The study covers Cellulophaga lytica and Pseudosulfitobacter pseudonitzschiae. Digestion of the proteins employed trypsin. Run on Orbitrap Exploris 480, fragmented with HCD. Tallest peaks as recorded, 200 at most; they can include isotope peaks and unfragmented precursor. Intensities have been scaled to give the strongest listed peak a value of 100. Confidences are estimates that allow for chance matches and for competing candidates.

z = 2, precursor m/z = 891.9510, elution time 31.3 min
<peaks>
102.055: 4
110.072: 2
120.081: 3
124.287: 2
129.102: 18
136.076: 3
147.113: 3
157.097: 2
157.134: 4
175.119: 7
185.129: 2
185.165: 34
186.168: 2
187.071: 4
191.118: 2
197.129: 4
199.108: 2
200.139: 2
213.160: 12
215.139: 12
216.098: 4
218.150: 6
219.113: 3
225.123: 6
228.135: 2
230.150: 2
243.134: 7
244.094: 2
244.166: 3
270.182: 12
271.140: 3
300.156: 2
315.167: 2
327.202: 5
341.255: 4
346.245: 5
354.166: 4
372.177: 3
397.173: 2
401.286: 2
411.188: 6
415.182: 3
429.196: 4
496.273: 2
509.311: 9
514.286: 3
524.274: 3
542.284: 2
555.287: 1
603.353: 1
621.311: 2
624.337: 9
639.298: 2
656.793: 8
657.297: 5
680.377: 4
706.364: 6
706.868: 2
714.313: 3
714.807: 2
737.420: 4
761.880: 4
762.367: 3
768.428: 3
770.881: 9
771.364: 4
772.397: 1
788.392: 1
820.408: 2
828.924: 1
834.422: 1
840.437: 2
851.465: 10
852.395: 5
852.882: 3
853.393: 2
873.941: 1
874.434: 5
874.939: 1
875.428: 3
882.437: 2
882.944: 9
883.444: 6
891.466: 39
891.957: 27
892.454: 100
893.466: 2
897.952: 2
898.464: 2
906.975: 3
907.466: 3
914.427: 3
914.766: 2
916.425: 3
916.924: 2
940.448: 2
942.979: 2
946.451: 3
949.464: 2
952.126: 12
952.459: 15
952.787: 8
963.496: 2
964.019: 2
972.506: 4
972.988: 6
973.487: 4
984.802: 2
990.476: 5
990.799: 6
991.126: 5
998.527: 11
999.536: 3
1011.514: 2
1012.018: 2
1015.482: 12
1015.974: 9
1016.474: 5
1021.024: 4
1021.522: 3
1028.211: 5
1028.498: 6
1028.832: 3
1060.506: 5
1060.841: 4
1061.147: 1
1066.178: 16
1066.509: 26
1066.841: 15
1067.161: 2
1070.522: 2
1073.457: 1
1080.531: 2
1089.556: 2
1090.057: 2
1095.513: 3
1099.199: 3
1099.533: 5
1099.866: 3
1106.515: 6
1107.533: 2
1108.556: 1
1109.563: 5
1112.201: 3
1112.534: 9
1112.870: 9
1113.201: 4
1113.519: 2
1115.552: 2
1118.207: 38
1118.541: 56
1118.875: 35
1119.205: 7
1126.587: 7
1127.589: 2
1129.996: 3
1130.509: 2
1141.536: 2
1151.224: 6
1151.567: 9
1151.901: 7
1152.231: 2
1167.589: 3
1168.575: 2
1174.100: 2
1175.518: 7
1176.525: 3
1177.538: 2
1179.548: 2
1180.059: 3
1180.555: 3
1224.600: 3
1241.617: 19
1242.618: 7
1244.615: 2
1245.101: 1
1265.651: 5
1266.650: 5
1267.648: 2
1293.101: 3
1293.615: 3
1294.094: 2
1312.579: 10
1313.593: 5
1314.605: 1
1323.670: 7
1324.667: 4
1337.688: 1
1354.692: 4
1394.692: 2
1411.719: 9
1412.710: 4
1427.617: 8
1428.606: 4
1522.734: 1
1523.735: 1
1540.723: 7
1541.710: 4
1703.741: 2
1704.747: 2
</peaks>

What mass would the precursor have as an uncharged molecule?
From (m/z − 1.00728) × 2 we get 1781.887 Da.

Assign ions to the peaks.
102.055: a1
120.081: Imm-F
129.102: y1-H2O
136.076: Imm-Y
147.113: y1
200.139: y2-H2O
215.139: a2
218.150: y2
225.123: b2-H2O
243.134: b2
300.156: int(LEG)
346.245: y3
354.166: b3-H2O
372.177: b3
411.188: b4-H2O
415.182: int(EGLD)
429.196: b4
509.311: y4
514.286: a5
524.274: b5-H2O
542.284: b5
555.287: y9-NH3(2+)
621.311: y10(2+)
624.337: y5
639.298: b6-H2O
706.364: y12(2+)
706.868: y12(2+) isotope
737.420: y6
761.880: y13-H2O(2+)
762.367: y13-NH3(2+)
770.881: y13(2+)
851.465: y7
882.944: p-H2O(2+)
883.444: p-H2O(2+) isotope
914.427: b8-H2O
998.527: y8
999.536: y8 isotope
1109.563: y9-NH3
1126.587: y9
1127.589: y9 isotope
1224.600: y10-NH3
1241.617: y10
1242.618: y10 isotope
1337.688: y11-NH3
1354.692: y11
1394.692: y12-NH3
1411.719: y12
1412.710: y12 isotope

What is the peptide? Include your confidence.
1. ELEGLDQFNIDYKAK (prob. 0.99)

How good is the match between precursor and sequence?
With a calculated m/z of 891.9491, the error comes to +2.2 ppm.

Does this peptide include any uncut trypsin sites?
Uncut after K13; total 1.

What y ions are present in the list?
y1, y2, y3, y4, y5, y6, y7, y8, y9, y10, y11, y12 and y13.